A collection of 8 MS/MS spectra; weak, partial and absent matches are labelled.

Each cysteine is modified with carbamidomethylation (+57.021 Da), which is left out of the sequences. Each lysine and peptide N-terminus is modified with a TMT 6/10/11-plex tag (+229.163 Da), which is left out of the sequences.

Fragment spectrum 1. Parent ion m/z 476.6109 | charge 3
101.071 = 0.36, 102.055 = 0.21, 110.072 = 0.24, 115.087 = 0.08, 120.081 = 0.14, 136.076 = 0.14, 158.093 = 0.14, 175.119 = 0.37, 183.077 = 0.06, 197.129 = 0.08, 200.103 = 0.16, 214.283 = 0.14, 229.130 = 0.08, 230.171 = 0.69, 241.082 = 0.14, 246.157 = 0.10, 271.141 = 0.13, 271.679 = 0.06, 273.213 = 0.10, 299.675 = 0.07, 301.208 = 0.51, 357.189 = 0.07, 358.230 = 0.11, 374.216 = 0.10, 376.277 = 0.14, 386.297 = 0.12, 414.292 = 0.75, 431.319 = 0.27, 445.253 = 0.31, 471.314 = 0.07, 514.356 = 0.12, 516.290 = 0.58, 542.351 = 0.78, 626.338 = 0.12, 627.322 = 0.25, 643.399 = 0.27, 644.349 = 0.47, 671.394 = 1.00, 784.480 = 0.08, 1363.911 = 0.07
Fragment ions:
671.39	b4
542.35	b3
414.29	b2
230.17	tag ion
516.29	y5
301.21	b1
644.35	y6
175.12	y1
101.07	imm Q
445.25	y4
643.40	a4
627.32	y6-17
102.06	imm E
200.10	int QA
158.09	y1-17
271.14	int QAA
386.30	a2
514.36	a3
246.16	y2
273.21	a1
374.22	y3
229.13	y2-17
784.48	b5
357.19	y3-17
Match: ALQELQAAQAR
Certainty: very high

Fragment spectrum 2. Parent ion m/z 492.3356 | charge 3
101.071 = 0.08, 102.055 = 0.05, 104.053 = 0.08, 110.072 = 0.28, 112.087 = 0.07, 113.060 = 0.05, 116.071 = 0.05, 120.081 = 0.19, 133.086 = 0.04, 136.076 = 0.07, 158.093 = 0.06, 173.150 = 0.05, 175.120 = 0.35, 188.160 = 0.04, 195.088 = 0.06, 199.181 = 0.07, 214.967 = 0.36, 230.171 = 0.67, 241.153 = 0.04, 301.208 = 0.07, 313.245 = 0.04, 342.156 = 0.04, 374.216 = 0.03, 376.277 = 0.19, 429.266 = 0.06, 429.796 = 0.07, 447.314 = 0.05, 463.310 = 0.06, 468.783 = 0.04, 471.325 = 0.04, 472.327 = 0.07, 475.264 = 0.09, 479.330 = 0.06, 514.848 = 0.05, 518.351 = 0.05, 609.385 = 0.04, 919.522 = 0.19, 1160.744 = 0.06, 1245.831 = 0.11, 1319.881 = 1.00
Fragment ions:
230.17	tag ion
376.28	y1
301.21	b1
429.80	b4(2+)
479.33	b5(2+)
447.31	y2
514.85	b6(2+)
518.35	y3
Match: AKLSVAAK
Certainty: high

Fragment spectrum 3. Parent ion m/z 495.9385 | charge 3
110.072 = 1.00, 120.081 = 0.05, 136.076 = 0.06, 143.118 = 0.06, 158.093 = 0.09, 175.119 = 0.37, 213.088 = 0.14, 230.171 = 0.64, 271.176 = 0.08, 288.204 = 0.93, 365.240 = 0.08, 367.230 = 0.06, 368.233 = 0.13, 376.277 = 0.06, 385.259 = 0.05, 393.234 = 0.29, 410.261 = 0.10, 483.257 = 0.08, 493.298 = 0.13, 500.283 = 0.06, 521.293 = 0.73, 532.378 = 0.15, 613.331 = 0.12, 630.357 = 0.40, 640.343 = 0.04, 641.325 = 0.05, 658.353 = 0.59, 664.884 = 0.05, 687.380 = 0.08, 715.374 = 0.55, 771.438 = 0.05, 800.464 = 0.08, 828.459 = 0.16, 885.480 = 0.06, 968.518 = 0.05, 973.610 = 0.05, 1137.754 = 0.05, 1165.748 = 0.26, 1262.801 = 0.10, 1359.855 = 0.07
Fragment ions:
110.07	imm H
288.20	y2
521.29	b2
230.17	tag ion
658.35	b3
715.37	b4
630.36	a3
175.12	y1
393.23	b1
828.46	b5
213.09	int PD
493.30	a2
158.09	y1-17
365.24	a1
271.18	y2-17
687.38	a4
800.46	a5
885.48	b6
500.28	y4
136.08	imm Y
968.52	b7-18
641.33	b3-17
771.44	y7
640.34	b3-18
Match: YQHGLGTPDLR
Certainty: very high

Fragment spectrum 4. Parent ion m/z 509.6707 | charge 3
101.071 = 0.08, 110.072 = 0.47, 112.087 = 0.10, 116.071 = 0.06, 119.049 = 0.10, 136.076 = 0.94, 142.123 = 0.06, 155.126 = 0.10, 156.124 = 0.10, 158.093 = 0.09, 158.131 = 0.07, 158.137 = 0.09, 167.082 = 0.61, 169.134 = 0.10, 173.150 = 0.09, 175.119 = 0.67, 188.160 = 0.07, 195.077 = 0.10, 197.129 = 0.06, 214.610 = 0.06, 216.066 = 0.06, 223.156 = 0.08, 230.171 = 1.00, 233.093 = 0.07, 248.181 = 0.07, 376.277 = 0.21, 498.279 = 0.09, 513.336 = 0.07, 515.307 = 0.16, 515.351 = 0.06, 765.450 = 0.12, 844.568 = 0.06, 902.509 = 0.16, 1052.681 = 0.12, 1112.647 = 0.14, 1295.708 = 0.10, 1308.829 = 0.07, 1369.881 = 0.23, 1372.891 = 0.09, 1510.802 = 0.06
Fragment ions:
230.17	tag ion
110.07	imm H
376.28	y1
513.34	y2
844.57	b4
Match: GKVTAVHK
Certainty: high

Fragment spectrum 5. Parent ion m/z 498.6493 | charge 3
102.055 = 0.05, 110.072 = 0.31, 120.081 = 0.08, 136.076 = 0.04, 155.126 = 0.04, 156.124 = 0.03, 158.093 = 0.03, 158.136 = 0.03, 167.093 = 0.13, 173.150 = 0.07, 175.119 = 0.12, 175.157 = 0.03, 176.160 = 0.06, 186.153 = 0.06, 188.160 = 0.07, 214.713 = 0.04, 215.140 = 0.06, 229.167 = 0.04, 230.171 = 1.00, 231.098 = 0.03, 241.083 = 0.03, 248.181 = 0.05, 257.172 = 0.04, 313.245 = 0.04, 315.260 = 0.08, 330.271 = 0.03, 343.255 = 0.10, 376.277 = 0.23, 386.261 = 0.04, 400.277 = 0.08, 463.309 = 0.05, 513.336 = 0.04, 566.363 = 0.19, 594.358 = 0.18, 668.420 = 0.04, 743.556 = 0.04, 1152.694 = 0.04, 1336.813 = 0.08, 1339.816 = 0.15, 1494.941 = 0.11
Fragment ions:
230.17	tag ion
376.28	y1
343.26	b1
315.26	a1
102.06	imm E
463.31	y2
743.56	a3
Match: IKAMESK
Certainty: high

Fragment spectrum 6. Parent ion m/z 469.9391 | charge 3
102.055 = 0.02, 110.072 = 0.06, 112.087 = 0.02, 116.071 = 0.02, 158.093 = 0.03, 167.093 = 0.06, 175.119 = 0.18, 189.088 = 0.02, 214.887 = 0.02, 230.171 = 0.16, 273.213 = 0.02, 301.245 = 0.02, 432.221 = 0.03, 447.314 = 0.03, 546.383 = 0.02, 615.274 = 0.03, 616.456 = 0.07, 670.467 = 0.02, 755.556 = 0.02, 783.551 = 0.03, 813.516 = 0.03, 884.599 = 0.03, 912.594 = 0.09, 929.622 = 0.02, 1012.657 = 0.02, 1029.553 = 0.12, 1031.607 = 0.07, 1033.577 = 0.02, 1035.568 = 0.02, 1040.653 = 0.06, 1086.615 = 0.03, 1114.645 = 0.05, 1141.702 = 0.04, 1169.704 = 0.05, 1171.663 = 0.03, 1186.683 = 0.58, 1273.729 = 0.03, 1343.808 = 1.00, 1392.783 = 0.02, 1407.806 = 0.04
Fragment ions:
175.12	y1
230.17	tag ion
912.59	b4-64
1031.61	y6
1040.65	b5-64
1407.81	parent
158.09	y1-17
783.55	b3-64
432.22	y3
102.06	imm E
112.09	imm R-17
670.47	b2-64
Match: M(ox)KLEQER
Certainty: high

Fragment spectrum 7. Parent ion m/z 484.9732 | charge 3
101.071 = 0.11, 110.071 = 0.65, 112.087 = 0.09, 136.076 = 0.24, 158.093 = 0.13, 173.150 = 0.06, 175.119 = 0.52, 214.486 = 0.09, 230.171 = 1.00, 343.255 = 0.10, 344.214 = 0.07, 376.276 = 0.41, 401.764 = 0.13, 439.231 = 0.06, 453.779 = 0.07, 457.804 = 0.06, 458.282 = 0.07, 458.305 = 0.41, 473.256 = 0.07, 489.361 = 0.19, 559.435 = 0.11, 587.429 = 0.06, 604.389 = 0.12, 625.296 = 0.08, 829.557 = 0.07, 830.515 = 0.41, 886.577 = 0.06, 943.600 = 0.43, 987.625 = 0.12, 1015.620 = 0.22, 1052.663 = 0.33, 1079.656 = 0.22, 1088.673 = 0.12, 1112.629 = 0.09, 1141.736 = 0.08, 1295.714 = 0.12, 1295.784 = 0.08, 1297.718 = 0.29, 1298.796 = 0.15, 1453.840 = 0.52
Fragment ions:
230.17	tag ion
110.07	imm H
175.12	y1
158.09	y1-17
112.09	imm R-17
1141.74	b7
458.28	b2
Match: VEVIGKGHR
Certainty: moderate
Next best: NIVHRDLK (very low)
More than one peptide fits the precursor and some of the fragments.

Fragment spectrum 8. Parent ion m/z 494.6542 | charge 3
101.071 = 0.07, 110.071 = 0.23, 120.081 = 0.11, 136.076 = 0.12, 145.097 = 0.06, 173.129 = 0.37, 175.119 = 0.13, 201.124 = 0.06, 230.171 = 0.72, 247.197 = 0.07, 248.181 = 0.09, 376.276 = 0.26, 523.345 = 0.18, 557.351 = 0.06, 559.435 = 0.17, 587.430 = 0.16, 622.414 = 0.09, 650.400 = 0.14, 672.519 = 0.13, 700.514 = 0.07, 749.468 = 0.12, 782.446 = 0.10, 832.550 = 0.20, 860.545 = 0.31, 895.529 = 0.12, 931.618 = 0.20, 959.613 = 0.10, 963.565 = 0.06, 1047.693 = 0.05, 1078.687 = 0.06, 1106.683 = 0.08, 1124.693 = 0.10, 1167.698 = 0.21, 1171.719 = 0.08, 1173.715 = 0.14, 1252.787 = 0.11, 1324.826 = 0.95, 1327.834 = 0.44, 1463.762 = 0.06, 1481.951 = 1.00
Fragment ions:
1481.95	parent
230.17	tag ion
376.28	y1
931.62	a5
523.35	y2
559.44	a1
587.43	b1
895.53	y6
120.08	imm F
959.61	b5
1106.68	b6
1078.69	a6
Match: KMIGAFK
Certainty: moderate
Next best: KIMGAFK (very low)
Two adjacent residues could be the other way round.

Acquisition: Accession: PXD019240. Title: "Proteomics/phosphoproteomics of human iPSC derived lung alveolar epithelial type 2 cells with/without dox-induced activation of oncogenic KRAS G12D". The sample material stems from Homo sapiens. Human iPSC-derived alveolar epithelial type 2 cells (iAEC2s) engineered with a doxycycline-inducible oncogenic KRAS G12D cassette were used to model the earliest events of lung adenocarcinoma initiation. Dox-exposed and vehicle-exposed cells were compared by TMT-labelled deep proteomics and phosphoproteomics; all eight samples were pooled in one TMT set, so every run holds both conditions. Peptides were generated by digestion with trypsin. These spectra were measured on Q Exactive HF-X. Processing: isotope clusters collapsed and converted to charge 1; other peaks left as measured.